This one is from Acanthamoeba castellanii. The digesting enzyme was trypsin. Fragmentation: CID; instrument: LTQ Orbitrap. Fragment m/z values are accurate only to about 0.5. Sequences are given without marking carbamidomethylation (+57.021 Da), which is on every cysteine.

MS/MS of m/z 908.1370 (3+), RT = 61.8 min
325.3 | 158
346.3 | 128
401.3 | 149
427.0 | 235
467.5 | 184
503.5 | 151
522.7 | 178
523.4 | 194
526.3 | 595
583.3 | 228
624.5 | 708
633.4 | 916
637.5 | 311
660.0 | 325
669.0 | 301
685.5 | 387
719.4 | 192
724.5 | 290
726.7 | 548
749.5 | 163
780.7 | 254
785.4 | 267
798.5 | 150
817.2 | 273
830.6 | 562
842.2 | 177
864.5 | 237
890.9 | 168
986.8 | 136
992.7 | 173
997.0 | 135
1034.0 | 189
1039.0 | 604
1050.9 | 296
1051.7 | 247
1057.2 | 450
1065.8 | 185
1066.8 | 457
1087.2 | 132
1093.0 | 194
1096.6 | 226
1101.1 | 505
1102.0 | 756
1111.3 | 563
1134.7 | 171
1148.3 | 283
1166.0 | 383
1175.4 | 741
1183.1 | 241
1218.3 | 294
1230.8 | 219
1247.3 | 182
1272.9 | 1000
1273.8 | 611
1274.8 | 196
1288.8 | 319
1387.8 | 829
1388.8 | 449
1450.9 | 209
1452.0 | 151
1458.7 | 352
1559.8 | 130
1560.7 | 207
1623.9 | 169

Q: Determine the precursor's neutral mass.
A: By the relation M = (m/z − 1.00728) × 3, M is 2721.389 Da.

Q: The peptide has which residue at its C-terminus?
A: Lysine (K).

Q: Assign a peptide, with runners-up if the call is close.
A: NVEGKPVQVVLTADPDFYDIFIDK
Confidence in the match: 0.99

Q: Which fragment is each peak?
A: 325.3 b3-H2O+; 427.0 b8++; 522.7 y4+; 526.3 b10++; 724.5 b7+; 780.7 y13++; 1050.9 b10+; 1051.7 b10+ isotope; 1101.1 b20++; 1272.9 y10+; 1273.8 y10+ isotope; 1288.8 b23++; 1387.8 y11+; 1388.8 y11+ isotope; 1450.9 b14+; 1452.0 b14+ isotope; 1458.7 y12+; 1559.8 y13+

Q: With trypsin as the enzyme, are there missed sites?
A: Missed cleavages: none.